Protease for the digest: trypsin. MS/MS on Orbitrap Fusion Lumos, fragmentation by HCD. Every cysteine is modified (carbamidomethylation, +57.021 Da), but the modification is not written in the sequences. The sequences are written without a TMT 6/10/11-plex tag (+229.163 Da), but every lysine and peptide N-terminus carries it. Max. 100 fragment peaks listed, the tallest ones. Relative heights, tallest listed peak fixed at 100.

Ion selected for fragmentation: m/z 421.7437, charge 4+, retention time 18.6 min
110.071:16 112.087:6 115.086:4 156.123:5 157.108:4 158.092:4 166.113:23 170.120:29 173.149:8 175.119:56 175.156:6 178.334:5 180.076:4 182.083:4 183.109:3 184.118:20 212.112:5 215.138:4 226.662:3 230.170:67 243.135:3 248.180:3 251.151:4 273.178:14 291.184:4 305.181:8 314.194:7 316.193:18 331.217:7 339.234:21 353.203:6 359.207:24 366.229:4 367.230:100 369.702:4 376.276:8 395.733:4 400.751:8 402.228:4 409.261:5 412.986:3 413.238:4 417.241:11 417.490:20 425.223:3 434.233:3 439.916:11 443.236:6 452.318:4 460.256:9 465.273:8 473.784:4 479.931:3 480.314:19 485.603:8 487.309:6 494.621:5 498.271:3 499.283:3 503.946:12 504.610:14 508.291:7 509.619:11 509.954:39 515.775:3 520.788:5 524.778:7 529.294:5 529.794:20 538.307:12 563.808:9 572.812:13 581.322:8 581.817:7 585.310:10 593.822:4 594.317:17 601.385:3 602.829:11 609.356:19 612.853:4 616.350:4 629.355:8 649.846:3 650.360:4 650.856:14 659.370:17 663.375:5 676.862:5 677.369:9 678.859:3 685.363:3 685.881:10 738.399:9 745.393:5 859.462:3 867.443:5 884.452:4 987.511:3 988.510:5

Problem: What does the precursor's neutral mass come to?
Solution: From (m/z − 1.00728) × 4 we get 1682.946 Da.

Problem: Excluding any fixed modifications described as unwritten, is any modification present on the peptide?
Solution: No, there is none to report.

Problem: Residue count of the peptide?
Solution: 9 residues in total.

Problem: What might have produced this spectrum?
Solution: {"HLEEEKERR": "confident, 99%"}

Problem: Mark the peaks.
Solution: H immonium = 110.071, R-17 immonium = 112.087, y1-18 = 157.108, y1-17 = 158.092, y2^2 = 166.113, y1 = 175.119, b1^2 = 184.118, internal-LE-28 = 215.138, cleaved tag = 230.170, internal-LE = 243.135, y4^3 = 273.178, b3^2 = 305.181, y2-17 = 314.194, y5^3 = 316.193, y2 = 331.217, a1 = 339.234, y6^3 = 359.207, b1 = 367.230, b4^2 = 369.702, y4-17^2 = 400.751, y4^2 = 409.261, precursor-18^4 = 417.241, precursor-17^4 = 417.490, b5-18^2 = 425.223, y8^3 = 439.916, y3-17 = 443.236, a2 = 452.318, y5-17^2 = 465.273, y5^2 = 473.784, b2 = 480.314, internal-EK = 487.309, b8^3 = 503.946, y6-17^2 = 529.794, y6^2 = 538.307, y7-18^2 = 593.822, y7-17^2 = 594.317, y7^2 = 602.829, b3 = 609.356, b6^2 = 612.853, internal-EEK = 616.350, y8-18^2 = 650.360, y8-17^2 = 650.856, y8^2 = 659.370, b7^2 = 677.369, b4 = 738.399, internal-EEEK = 745.393, b5 = 867.443

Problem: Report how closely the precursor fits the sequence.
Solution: Computed m/z 421.7440, giving -0.8 ppm error.

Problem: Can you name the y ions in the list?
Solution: y1, y2, y4, y5, y6, y7 and y8.

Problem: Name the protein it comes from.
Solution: Coiled-coil domain-containing protein 86 (CCDC86, Q9H6F5), residues 286 to 294.